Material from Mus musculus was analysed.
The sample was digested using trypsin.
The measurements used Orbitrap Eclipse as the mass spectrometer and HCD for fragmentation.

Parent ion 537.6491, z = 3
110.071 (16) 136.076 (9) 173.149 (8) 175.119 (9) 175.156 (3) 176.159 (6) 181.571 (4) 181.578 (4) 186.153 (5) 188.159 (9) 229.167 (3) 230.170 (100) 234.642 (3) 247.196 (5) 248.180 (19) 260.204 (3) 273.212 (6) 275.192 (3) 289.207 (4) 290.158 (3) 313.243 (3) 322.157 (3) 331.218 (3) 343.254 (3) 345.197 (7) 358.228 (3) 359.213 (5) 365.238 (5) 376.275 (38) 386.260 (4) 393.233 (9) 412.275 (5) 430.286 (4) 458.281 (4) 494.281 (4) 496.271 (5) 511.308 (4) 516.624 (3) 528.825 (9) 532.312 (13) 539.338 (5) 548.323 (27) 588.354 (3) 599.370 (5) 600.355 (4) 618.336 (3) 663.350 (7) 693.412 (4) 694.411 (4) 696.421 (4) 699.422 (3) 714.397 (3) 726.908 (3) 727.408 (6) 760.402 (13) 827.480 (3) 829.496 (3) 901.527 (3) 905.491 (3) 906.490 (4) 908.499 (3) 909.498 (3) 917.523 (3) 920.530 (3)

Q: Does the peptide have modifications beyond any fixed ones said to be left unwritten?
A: Yes, the peptide is modified: a TMT 6/10/11-plex tag on the N-terminus, a TMT 6/10/11-plex tag on K3, deamidation on N5 and a TMT 6/10/11-plex tag on K8.

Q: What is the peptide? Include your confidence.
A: [TMT6plex]-YTK[TMT6plex]PN[Deamidated]GDK[TMT6plex]
Estimated confidence: confident
Could also be: n/a

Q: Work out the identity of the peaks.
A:
m/z 136.076: Imm-Y
m/z 230.170: tag ion
m/z 365.238: a1
m/z 376.275: y1
m/z 393.233: b1
m/z 494.281: b2
m/z 532.312: b5^2
m/z 548.323: y3
m/z 618.336: b7^2
m/z 663.350: y4
m/z 760.402: y5

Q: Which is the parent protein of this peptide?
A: Protein O-GlcNAcase (Oga, Q9EQQ9), residues 805 to 812.

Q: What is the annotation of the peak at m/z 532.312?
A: Ion b5^2 is the peak at m/z 532.312: the first 5 residues (YTKPN), charge 2+.